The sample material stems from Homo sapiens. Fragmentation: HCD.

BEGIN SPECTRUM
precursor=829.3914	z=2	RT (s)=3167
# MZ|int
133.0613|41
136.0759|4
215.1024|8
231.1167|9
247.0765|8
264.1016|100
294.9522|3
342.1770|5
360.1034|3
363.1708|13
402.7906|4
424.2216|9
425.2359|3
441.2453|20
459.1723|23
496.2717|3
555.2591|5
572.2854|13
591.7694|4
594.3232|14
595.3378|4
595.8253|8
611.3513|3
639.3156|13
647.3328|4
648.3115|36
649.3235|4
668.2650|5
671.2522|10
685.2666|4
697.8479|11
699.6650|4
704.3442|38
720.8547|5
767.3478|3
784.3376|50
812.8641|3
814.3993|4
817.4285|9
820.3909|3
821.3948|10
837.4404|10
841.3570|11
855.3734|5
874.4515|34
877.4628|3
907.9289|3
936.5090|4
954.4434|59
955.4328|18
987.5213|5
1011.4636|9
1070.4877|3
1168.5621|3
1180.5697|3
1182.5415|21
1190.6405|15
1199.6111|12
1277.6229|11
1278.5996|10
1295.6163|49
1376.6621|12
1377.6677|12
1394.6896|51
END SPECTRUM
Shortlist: {"VDEDPDLGLGGNLVMN": "near certain"}
PTMs: none | Elemental formula: C69H112N18O27S | Monoisotopic mass: 1656.7665 Da | Precursor error: +1.1 ppm | Protein: PiggyBac transposable element-derived protein 1 (PGBD1, Q96JS3) | Position in protein: 594-609 | Measured neutral mass: 1656.768 Da | Stretches of unproven order: V1-D2, E3-D4, P5-D6, G11-N12
Ions assigned:
  133.06 y1
  215.10 b2
  231.12 internal-VM
  247.08 y2-NH3
  264.10 y2
  342.18 internal-LGGN
  360.10 internal-DED
  363.17 y3
  459.17 b4
  671.25 b6
  704.34 y7
  784.34 b7
  817.43 y8
  820.39 p-H2O(2+)
  841.36 b8
  874.45 y9
  954.44 b9
  987.52 y10
  1011.46 b10
  1182.54 b12
  1199.61 y12
  1278.60 b13-NH3
  1295.62 b13
  1376.66 b14-H2O
  1377.67 b14-NH3
  1394.69 b14